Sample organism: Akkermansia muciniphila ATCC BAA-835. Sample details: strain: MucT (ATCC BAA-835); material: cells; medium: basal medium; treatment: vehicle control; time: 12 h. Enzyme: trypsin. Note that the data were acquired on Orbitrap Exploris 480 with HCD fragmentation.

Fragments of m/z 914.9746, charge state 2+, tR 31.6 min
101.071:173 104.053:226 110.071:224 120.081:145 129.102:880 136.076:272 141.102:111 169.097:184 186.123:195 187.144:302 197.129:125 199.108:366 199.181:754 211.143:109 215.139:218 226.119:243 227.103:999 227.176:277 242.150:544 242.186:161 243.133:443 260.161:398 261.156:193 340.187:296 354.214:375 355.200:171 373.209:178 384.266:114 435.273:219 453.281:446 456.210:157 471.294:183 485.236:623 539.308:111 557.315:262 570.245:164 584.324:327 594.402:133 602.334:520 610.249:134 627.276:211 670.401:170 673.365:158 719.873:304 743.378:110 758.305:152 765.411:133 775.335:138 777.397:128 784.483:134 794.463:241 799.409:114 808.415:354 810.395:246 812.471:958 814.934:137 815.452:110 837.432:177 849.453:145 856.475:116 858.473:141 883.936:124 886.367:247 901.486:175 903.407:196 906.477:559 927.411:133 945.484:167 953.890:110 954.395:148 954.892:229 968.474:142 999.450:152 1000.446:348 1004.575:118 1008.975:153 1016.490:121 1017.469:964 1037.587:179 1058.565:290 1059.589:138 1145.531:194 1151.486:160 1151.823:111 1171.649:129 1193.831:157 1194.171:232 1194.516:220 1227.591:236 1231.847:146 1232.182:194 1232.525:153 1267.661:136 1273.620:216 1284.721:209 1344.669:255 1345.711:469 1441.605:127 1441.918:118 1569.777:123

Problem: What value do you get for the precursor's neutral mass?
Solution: 1827.935 Da = 2 × (m/z − 1.00728).

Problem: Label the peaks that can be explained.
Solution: {"260.161": "y2", "1017.469": "y9", "384.266": "b4", "471.294": "b5", "602.334": "b6", "812.471": "b8", "1037.587": "b10", "719.873": "b14^2", "1569.777": "b15", "242.150": "y2-H2O", "243.133": "y2-NH3", "775.335": "y7-NH3", "999.450": "y9-H2O", "1000.446": "y9-NH3", "453.281": "b5-H2O", "584.324": "b6-H2O", "794.463": "b8-H2O", "456.210": "int PQTE", "627.276": "int PQTENG", "101.071": "imm Q", "104.053": "imm M"}

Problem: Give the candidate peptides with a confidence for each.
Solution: AALKSMPLPQTENGMQL
Certainty: almost certain